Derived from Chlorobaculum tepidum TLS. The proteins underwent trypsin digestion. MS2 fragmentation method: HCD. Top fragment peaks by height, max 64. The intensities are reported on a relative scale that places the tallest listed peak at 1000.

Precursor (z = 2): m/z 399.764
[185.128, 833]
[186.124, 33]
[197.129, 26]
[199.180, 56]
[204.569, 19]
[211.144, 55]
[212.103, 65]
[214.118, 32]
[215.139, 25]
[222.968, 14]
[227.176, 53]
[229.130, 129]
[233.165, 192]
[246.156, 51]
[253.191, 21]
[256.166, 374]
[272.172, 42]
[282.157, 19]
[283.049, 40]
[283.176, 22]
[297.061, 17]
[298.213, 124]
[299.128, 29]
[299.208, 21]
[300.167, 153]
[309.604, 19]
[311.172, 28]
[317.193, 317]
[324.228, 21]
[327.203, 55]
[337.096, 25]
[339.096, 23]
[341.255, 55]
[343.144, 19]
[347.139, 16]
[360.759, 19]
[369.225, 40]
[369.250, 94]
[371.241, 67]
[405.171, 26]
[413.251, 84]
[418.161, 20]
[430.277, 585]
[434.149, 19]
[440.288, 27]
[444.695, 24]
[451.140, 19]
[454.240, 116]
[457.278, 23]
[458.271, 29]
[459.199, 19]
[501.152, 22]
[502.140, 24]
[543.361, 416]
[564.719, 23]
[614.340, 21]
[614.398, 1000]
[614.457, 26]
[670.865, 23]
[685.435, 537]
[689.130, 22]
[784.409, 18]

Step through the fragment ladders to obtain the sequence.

The neutral mass is 797.513 Da for the 2+ precursor at m/z 399.764.

y series | from C-terminus | start H2O + H+ (19.018):
y2 246.156: +227.138 = a gap that may be A + R, or L/I + N, or Q + V (this step gives no order)
y3 317.193: +71.037 = A
y4 430.277: +113.084 = L/I
y5 543.361: +113.084 = L/I
y6 614.398: +71.037 = A
y7 685.435: +71.037 = A
Difference between MH+ and the last y ion: 113.09 = L/I

b ions, from the N-terminus, starting at a proton (1.007):
b2 185.128: +184.121 = a gap that may be A + L/I (this step gives no order)
b3 256.166: +71.038 = A
b4 369.250: +113.084 = L/I

Sequence with mass gaps: LAALLA[227.138 Da]. Mass does not tell L from I, so L stands for either.

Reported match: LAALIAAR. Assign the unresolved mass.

227.138 Da is AR, whose residues add up to 227.138.
Total: 797.512 Da calculated, 797.513 Da from the precursor.

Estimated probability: 0.99
Annotated peaks: 614.40 [y6], 185.13 [b2], 430.28 [y4], 685.44 [y7], 543.36 [y5], 256.17 [b3], 317.19 [y3], 300.17 [y3-NH3], 229.13 [y2-NH3], 298.21 [int(ALI)], 369.25 [b4], 413.25 [y4-NH3], 199.18 [int(LI-CO)], 341.26 [a4], 227.18 [int(LI)], 246.16 [y2]